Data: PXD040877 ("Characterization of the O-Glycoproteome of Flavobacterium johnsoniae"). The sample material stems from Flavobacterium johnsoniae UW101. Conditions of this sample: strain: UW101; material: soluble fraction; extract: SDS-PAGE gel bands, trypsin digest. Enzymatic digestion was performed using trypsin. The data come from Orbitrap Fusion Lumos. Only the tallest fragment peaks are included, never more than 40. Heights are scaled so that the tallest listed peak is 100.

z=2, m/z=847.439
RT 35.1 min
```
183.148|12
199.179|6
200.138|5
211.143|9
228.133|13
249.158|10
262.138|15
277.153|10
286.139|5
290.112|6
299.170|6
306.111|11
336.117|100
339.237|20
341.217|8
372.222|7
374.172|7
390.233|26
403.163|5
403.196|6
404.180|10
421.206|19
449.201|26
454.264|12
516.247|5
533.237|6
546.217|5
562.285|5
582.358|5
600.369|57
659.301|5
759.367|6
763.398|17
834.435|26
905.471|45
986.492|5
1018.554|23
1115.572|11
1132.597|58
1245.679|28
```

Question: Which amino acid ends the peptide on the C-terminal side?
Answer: Lysine, symbol K.

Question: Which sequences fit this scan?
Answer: GDYLINLAAM[Dioxidation]PIKDK
ID confidence: high, 90%
Alternative assignments: nothing close

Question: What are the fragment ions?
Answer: 262.138 = y2 +DK; 390.233 = y3 +K; 600.369 = y5 +PI; 763.398 = y6 +M[Dioxidation]; 834.435 = y7 +A; 905.471 = y8 +A; 1018.554 = y9 +L; 1132.597 = y10 +N; 1245.679 = y11 +I; 336.117 = b3 +GDY; 449.201 = b4 +L; 562.285 = b5 +I; 372.222 = y3-H2O; 582.358 = y5-H2O; 1115.572 = y10-NH3; 659.301 = b6-NH3; 421.206 = a4; 183.148 = int PI-CO; 200.138 = int IN-CO; 211.143 = int PI; 228.133 = int IN; 249.158 = int YL-CO; 277.153 = int YL; 299.170 = int NLA; 306.111 = int AAM[Dioxidation]; 339.237 = int PIK; 341.217 = int LIN; 374.172 = int M[Dioxidation]PI; 403.163 = int AAM[Dioxidation]P; 454.264 = int PIKD

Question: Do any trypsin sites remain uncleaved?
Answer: No cut occurred after K13, so the count is 1.